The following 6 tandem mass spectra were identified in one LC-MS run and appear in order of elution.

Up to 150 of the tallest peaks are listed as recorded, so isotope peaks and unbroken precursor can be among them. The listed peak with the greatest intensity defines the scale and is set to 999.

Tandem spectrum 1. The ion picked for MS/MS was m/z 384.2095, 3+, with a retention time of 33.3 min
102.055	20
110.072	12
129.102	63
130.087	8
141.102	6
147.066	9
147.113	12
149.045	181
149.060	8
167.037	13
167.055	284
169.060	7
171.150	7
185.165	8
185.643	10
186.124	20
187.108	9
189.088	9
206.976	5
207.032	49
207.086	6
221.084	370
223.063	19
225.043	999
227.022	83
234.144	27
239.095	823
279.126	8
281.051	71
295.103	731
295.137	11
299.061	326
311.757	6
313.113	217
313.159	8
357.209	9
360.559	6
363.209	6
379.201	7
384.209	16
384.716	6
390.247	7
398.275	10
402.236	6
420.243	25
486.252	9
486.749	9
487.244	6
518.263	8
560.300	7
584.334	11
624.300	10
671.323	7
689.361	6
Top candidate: GKVIEGM(ox)SVSK (90%)
Elemental formula: C48H87N13O17S
Order not fixed by the main ion series: G1-K2, V3-I4, S8-V9
Peak labels:
mz,ion
102.055,immonium E
129.102,y1-18
130.087,y1-17
147.113,y1
186.124,b2
234.144,y2
384.209,precursor^3+
398.275,b4
402.236,y4-18
420.243,y4
560.300,y6-64
584.334,b6
624.300,y6

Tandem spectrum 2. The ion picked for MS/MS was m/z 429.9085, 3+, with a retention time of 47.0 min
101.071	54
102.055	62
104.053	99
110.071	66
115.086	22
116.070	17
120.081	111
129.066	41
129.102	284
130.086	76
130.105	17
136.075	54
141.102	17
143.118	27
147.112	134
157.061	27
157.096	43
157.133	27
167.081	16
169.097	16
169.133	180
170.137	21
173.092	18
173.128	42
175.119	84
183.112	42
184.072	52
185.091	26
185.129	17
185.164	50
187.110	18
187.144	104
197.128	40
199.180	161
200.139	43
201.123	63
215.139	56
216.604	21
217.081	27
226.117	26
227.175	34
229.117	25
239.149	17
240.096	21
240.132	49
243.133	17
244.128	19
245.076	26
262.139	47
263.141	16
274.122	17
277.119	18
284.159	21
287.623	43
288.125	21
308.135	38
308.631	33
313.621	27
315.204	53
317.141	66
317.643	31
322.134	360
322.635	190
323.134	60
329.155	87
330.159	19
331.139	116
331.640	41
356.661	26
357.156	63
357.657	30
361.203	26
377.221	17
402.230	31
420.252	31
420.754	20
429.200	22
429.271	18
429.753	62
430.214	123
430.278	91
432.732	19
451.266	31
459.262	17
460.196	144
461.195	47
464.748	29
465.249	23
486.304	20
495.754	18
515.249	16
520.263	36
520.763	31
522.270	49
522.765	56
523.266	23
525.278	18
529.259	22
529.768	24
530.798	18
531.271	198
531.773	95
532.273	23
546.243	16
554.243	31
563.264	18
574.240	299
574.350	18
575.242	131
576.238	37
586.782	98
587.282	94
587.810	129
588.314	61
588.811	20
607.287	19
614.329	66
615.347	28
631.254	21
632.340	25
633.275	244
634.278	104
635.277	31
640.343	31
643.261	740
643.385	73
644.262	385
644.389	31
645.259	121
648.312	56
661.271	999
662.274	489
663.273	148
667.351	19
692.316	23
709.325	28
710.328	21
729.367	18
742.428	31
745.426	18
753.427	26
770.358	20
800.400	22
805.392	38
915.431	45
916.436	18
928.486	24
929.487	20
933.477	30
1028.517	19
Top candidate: LLQKLESDVDK (90%)
Elemental formula: C56H98N14O20
Order not fixed by the main ion series: S7-D8
Peak labels:
mz,ion
101.071,immonium Q
102.055,immonium E
129.102,y1-18
130.086,y1-17
130.105,y1-18 isotope
147.112,y1
199.180,a2
227.175,b2
244.128,y2-18
262.139,y2
263.141,y2 isotope
361.203,y3
522.270,y9-18^2+
522.765,y9-17^2+
523.266,y9-17^2+ isotope
531.271,y9^2+
531.773,y9^2+ isotope
532.273,y9^2+ 2nd isotope
546.243,y5-17
563.264,y5
587.810,y10^2+
588.314,y10^2+ isotope
588.811,y10^2+ 2nd isotope
692.316,y6
805.392,y7
933.477,y8
Apparently also in the isolation window: IDEGEKYYLR (3+), giving y1 175.119, b2 229.117, y3 451.266, y4 614.329, y5 742.428, y7 928.486

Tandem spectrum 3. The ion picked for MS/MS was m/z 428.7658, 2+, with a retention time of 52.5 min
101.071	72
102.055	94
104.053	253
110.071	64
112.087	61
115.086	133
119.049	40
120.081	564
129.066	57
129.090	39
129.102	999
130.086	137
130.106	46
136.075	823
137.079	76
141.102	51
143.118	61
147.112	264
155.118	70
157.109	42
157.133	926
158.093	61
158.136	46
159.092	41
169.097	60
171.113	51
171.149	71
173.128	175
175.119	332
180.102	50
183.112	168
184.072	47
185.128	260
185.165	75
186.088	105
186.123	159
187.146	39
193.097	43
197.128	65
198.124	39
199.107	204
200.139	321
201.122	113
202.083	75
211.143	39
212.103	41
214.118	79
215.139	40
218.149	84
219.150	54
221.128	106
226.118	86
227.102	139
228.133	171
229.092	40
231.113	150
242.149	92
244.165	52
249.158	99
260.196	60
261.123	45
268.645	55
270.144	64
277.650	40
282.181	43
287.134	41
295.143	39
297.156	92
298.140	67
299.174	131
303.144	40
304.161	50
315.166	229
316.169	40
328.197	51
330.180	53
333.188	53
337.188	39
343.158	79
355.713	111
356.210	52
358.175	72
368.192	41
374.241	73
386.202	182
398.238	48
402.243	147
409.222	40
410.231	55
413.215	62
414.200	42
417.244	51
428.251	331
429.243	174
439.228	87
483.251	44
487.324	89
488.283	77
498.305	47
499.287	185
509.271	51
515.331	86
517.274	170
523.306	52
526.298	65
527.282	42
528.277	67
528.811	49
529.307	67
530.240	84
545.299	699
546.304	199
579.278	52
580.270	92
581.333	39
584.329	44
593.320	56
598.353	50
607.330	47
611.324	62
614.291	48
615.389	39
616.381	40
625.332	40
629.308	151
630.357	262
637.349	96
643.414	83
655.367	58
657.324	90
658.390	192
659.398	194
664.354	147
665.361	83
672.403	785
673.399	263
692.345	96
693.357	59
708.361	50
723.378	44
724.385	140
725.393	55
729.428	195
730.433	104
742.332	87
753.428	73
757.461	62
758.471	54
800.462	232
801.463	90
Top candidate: ALGQLNIK (99%)
Elemental formula: C38H69N11O11
Order not fixed by the main ion series: A1-L2
Peak labels:
mz,ion
101.071,immonium Q
129.102,y1-18
130.086,y1-17
130.106,y1-18 isotope
147.112,y1
157.133,a2
158.136,a2 isotope
185.128,b2
242.149,b3
244.165,y4^2+
260.196,y2
374.241,y3
487.324,y4
598.353,y5-17
672.403,y6

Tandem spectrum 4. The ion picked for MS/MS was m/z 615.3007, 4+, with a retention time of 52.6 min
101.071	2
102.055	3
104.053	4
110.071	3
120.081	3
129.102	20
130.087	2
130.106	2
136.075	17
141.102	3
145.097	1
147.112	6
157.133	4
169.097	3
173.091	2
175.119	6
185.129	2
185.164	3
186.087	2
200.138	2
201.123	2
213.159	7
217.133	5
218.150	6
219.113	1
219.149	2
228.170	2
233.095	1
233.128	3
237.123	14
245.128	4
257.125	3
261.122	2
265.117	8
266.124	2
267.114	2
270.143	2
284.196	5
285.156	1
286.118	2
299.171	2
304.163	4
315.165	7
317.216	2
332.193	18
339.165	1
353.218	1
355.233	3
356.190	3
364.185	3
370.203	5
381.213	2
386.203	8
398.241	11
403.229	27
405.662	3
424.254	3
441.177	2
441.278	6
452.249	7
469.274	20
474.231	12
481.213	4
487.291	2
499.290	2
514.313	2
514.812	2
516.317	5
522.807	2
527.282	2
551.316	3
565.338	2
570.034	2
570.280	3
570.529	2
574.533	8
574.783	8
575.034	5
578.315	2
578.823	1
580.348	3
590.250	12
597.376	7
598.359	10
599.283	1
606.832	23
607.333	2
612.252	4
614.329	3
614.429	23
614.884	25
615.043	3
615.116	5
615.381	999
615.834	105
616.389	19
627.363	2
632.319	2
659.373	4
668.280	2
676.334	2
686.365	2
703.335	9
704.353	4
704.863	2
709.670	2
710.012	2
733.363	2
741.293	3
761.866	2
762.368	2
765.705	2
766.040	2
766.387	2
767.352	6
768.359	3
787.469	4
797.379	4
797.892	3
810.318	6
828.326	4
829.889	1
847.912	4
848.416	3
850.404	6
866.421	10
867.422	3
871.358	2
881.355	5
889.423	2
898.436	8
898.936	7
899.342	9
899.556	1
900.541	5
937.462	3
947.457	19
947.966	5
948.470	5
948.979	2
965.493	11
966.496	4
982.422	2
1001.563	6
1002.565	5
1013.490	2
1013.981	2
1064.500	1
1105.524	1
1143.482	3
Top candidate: YPATMVTTADHDDRVVPAHSFK (99%)
Elemental formula: C108H164N30O34S
Order not fixed by the main ion series: H11-D12, D13-V16, P17-H19, S20-F21
Peak labels:
mz,ion
104.053,immonium M
110.071,immonium H
120.081,immonium F
129.102,y1-18
130.087,y1-17
130.106,y1-18 isotope
136.075,immonium Y
147.112,y1
233.128,a2
261.122,b2
304.163,a3
364.185,y3-17
381.213,y3
574.533,y21^4+
574.783,y21^4+ isotope
575.034,y21^4+ 2nd isotope
578.315,y10^2+
599.283,y16^3+
632.319,y17^3+
686.365,y6
704.353,y12^2+
709.670,y19^3+
733.363,y20^3+
761.866,y13^2+
762.368,y13^2+ isotope
765.705,y21^3+
766.040,y21^3+ isotope
797.379,y14^2+
847.912,y15^2+
848.416,y15^2+ isotope
889.423,y16-18^2+
898.436,y16^2+
898.936,y16^2+ isotope
1013.490,y18^2+
Apparently also in the isolation window: HQSQMESAPFLGNDER (3+), giving y1 175.119, b2 266.124, b4 481.213, y5 590.250, b5 612.252, y6 703.335, b6 741.293, b7 828.326, y7 850.404, y8 947.457, y10 1105.524, b10 1143.482

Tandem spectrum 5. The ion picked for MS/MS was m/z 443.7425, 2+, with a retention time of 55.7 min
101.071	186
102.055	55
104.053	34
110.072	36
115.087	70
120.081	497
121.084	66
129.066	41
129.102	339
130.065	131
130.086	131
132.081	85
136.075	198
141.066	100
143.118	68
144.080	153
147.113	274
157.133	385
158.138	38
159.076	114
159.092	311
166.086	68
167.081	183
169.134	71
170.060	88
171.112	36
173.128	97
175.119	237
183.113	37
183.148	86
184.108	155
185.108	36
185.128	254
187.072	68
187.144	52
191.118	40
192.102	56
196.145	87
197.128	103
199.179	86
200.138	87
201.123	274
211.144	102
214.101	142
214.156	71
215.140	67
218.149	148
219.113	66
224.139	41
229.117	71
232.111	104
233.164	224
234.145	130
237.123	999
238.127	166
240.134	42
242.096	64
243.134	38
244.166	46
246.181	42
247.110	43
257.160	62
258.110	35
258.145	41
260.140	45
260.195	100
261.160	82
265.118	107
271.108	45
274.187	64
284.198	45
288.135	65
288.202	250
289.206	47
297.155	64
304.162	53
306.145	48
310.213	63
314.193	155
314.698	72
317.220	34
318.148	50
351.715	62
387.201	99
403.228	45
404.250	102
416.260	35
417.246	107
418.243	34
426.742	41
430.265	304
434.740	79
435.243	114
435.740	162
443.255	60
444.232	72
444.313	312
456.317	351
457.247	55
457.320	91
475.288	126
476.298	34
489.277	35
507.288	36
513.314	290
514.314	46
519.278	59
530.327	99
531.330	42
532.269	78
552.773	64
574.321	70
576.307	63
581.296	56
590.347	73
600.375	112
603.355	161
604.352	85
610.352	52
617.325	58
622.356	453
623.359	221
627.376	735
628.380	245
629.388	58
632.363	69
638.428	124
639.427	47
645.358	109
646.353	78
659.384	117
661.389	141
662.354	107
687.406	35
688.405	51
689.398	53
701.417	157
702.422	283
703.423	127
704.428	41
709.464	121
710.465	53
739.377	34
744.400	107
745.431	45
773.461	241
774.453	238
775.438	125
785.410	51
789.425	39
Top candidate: QMPLLER (90%)
Elemental formula: C38H67N11O11S
Order not fixed by the main ion series: Q1-M2
Peak labels:
mz,ion
101.071,a1
102.055,immonium E
104.053,immonium M
175.119,y1
232.111,a2
242.096,b2-18
257.160,y4-17^2+
304.162,y2
314.193,y5^2+
314.698,y5^2+ isotope
417.246,y3
434.740,precursor-18^2+
530.327,y4
531.330,y4 isotope
610.352,y5-17
627.376,y5
628.380,y5 isotope
629.388,y5 2nd isotope

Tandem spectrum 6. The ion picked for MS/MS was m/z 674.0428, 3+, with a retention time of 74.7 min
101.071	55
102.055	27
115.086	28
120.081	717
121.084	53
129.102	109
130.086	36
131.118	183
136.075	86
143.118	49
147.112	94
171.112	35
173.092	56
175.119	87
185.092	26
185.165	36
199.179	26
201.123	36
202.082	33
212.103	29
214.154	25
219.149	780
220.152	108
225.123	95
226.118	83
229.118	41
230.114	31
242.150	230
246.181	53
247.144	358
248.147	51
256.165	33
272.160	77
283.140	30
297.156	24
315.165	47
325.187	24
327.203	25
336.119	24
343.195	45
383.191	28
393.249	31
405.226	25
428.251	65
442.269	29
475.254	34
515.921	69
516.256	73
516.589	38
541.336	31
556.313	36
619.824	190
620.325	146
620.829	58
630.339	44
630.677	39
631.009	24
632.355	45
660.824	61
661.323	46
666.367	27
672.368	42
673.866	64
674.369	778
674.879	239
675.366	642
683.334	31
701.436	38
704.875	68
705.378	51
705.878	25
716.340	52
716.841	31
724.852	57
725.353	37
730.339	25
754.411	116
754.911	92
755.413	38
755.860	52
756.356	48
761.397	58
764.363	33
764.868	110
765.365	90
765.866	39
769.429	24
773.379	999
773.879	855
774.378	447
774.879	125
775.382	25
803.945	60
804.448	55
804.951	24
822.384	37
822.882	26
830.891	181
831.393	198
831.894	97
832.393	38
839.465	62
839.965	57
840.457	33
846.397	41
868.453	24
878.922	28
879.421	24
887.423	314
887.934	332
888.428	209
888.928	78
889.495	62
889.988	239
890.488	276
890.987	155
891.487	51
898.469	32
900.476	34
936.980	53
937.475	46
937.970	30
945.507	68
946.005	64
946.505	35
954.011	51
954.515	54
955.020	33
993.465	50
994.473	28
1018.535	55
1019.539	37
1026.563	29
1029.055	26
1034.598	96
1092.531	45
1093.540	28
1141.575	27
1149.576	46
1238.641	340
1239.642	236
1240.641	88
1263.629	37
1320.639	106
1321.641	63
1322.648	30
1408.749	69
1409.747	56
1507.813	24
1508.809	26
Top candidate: IQTAVVGIPDKENVYFVK (99%)
Elemental formula: C94H150N22O27
Order not fixed by the main ion series: G7-I8, P9-D10, N13-V14
Peak labels:
mz,ion
101.071,immonium Q
102.055,immonium E
120.081,immonium F
121.084,immonium F isotope
129.102,y1-18
130.086,y1-17
136.075,immonium Y
147.112,y1
214.154,a2
225.123,b2-17
242.150,b2
246.181,y2
256.165,int(VVG)
272.160,int(TAV)
325.187,b3-18
327.203,int(AVVG)
343.195,b3
383.191,int(GIPD)
393.249,y3
556.313,y4
619.824,y10^2+
620.325,y10^2+ isotope
620.829,y10^2+ 2nd isotope
683.334,int(PDKENV)
704.875,y12^2+
705.378,y12^2+ isotope
705.878,y12^2+ 2nd isotope
754.411,y13^2+
754.911,y13^2+ isotope
755.413,y13^2+ 2nd isotope
769.429,y6
803.945,y14^2+
804.448,y14^2+ isotope
804.951,y14^2+ 2nd isotope
839.465,y15^2+
839.965,y15^2+ isotope
889.988,y16^2+
890.488,y16^2+ isotope
890.987,y16^2+ 2nd isotope
891.487,y16^2+ 3rd isotope
898.469,y7
945.507,y17-17^2+
946.005,y17-17^2+ isotope
946.505,y17-17^2+ 2nd isotope
954.011,y17^2+
954.515,y17^2+ isotope
955.020,y17^2+ 2nd isotope
1026.563,y8
1238.641,y10
1239.642,y10 isotope
1240.641,y10 2nd isotope
1408.749,y12
1409.747,y12 isotope
1507.813,y13
1508.809,y13 isotope
Apparently also in the isolation window: FVLDPQGNMEKENLMVR (3+), giving y1 175.119, b2 247.144, y3 405.226, b4 475.254, y5 632.355, y6 761.397, y7 889.495, y8 1018.535, y9 1149.576, y11 1320.639

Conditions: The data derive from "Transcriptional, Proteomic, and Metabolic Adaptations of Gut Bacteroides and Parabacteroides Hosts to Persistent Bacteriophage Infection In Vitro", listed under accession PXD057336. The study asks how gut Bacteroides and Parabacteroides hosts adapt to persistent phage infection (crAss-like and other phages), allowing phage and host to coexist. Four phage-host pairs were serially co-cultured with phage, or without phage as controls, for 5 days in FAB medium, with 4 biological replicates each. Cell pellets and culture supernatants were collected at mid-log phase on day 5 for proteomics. The protease here was trypsin. Data were collected with HCD fragmentation on Orbitrap Exploris 480.